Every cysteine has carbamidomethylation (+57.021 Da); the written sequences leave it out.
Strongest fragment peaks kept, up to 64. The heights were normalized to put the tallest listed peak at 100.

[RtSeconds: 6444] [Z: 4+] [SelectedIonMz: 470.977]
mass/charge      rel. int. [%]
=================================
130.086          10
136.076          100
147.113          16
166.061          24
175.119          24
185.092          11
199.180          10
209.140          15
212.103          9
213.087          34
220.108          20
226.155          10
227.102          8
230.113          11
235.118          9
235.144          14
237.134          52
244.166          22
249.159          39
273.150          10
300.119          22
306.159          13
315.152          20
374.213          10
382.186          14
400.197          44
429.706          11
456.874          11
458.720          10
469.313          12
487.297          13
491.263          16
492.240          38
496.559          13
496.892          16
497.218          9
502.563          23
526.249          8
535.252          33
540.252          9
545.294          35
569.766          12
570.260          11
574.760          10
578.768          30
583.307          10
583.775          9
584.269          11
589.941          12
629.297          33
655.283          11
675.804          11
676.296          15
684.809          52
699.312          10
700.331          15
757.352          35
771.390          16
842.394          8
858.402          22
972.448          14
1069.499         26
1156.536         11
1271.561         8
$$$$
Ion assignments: [(175.119, "y1"), (306.159, "y2"), (492.240, "y3"), (629.297, "y4"), (315.152, "y4²⁺"), (700.331, "y5"), (757.352, "y6"), (858.402, "y7"), (429.706, "y7²⁺"), (972.448, "y8"), (1069.499, "y9"), (535.252, "y9²⁺"), (1156.536, "y10"), (578.768, "y10²⁺"), (1271.561, "y11"), (684.809, "y12²⁺"), (456.874, "y12³⁺"), (502.563, "y13³⁺"), (589.941, "y15³⁺"), (526.249, "y9-H2O²⁺"), (569.766, "y10-H2O²⁺"), (570.260, "y10-NH3²⁺"), (675.804, "y12-H2O²⁺"), (676.296, "y12-NH3²⁺"), (249.159, "a2"), (185.092, "int. SP"), (209.140, "int. VH-CO"), (212.103, "int. PN"), (213.087, "int. PD"), (230.113, "int. TGA"), (235.118, "int. HP"), (237.134, "int. VH"), (300.119, "int. PDS"), (400.197, "int. YVH"), (136.076, "imm Y")]
Peptide matches:
* LYVHPDSPNTGAHWMR | 0.99
PTMs: none | Calculated mass: 1879.8788 Da | Taxon: Homo sapiens | Precursor neutral mass: 1879.879 Da | Order not fixed by the main ion series: Y2-V3

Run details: Species sampled: Homo sapiens. The sample: material: peripheral blood mononuclear cell nuclear extract; treatment: none (nuclear proteome); extract: nuclear extract, FASP digest; method: label-free, SAX fractionation; fraction: SAX pH 8. Protease used: trypsin. Dissociation method: HCD.